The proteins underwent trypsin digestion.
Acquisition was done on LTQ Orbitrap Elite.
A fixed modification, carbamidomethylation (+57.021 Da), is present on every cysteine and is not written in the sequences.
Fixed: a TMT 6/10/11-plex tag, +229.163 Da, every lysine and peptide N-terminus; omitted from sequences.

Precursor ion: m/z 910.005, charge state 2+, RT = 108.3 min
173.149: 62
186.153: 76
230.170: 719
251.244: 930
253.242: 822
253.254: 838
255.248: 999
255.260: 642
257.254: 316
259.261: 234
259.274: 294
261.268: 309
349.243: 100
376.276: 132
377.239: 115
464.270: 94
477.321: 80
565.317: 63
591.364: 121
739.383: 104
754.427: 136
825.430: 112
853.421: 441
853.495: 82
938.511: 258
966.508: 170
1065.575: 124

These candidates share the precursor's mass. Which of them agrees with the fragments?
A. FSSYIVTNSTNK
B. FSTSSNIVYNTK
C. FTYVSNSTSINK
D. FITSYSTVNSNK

Answer: B
Matching the b and y ions to the spectrum gives 4 for A, 12 for B, 2 for C and 3 for D.

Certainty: secure, 99%
Peaks accounted for: 230.170 [whole tag], 349.243 [a1], 376.276 [y1], 377.239 [b1], 464.270 [b2], 477.321 [y2], 565.317 [b3], 591.364 [y3], 739.383 [b5], 754.427 [y4], 825.430 [a6], 853.421 [b6], 853.495 [y5], 938.511 [a7], 966.508 [b7], 1065.575 [b8]